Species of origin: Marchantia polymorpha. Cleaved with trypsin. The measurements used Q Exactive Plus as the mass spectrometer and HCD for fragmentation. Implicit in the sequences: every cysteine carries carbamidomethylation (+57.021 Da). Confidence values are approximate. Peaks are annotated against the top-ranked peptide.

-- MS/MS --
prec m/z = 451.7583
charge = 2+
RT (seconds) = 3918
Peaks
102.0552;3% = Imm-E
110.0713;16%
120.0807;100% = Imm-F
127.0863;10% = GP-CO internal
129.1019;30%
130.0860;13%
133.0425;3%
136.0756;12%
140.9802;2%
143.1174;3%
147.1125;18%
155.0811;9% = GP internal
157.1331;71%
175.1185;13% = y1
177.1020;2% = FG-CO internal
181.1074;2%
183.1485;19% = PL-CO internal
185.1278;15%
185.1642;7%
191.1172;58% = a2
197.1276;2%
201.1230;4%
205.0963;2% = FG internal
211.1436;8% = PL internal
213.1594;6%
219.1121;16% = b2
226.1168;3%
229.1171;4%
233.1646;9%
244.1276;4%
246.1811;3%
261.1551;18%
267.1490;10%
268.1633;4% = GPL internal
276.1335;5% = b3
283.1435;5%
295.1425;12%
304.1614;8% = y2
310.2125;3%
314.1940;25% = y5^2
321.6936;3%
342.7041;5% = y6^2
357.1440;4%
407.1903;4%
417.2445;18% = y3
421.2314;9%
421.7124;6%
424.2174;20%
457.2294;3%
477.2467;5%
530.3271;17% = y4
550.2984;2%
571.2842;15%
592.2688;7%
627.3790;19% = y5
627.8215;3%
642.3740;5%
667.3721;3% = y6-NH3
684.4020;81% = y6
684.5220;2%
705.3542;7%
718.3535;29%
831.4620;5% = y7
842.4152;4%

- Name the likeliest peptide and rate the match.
  AFGPLLER [confident, 99%]

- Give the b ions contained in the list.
  b2 and b3.